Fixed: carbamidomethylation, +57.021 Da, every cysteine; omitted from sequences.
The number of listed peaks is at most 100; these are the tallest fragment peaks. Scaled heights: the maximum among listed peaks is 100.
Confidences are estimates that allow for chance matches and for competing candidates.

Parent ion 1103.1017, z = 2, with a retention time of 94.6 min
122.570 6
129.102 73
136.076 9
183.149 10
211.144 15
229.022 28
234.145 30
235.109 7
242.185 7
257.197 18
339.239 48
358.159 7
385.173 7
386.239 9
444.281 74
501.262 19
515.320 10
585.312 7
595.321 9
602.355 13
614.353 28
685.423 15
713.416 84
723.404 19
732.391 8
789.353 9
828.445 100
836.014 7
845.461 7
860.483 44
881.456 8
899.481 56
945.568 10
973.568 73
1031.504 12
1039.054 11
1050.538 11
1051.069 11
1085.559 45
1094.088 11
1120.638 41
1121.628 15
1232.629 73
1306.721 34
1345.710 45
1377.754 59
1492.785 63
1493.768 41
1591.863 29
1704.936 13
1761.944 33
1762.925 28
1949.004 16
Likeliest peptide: KKEDLVFIFWAPESAPLKS - 99%
Mods: none
Intensity explained: 76%
Bonds covered: 15 of 18
Measured neutral mass: 2204.189 Da
Assigned peaks:
y2 +KS	234.145
y4 +PL	444.281
y5 +A	515.320
y6 +S	602.355
y8 +PE	828.445
y9 +A	899.481
y10 +W	1085.559
y11 +F	1232.629
y12 +I	1345.710
y13 +F	1492.785
y14 +V	1591.863
y15 +L	1704.936
y17 +ED	1949.004
y18++ +K	1039.054
b2 +KK	257.197
b3 +E	386.239
b4 +D	501.262
b5 +L	614.353
b6 +V	713.416
b7 +F	860.483
b8 +I	973.568
b9 +F	1120.638
b10 +W	1306.721
b11 +A	1377.754
b15++	881.456
a6	685.423
precursor-H2O++	1094.088
internal-PL-CO	183.149
internal-PL	211.144
internal-LK	242.185
internal-PLK	339.239
internal-EDL	358.159
internal-APES	385.173

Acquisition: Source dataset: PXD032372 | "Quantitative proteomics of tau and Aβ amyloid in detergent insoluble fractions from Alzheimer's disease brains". Material from Homo sapiens was analysed. The sample: material: frontal cortex; clinical group: Alzheimer's disease. The proteins were cleaved with Lys-N. Instrument = Orbitrap Eclipse; fragmentation = HCD.